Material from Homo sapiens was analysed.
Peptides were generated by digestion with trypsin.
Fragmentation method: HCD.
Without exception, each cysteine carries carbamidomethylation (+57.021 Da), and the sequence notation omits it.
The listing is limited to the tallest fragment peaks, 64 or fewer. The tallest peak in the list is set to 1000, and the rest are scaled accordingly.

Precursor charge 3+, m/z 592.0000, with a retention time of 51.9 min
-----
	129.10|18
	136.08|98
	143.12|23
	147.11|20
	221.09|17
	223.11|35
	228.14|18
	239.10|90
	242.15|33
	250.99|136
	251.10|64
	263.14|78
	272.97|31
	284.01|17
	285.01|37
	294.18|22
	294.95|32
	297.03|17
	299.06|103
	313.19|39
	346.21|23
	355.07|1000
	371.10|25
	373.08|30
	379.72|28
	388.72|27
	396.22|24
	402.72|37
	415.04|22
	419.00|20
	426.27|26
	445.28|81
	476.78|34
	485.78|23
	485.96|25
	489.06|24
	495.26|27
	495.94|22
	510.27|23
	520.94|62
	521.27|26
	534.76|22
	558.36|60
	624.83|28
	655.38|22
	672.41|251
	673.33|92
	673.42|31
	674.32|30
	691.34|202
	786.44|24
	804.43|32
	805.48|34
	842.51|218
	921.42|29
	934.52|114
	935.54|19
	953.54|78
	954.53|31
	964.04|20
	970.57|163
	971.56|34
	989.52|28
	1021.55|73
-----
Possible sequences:
* [+43.0058]-EIKNYIQGINLVQAK: 0.99
Molecular formula: C79H132N22O24 | Calculated mass: 1772.9785 Da | Precursor error: -0.2 ppm | Matched intensity: 36% | Protein match: Large ribosomal subunit protein bL12m (MRPL12, P52815) | Location: 148-162 | Organism: Homo sapiens | Measured neutral mass: 1772.978 Da
Interpreted peaks:
147.11 y1 +K
346.21 y3 +QA
445.28 y4 +V
558.36 y5 +L
672.41 y6 +N
842.51 y8 +GI
970.57 y9 +Q
485.78 y9++
691.34 b5
804.43 b6 +I
989.52 b8 +QG
495.26 b8++
129.10 y1-H2O
655.38 y6-NH3
953.54 y9-NH3
396.22 b3-H2O
510.27 b4-H2O
673.33 b5-H2O
674.32 b5-NH3
136.08 imm(Y)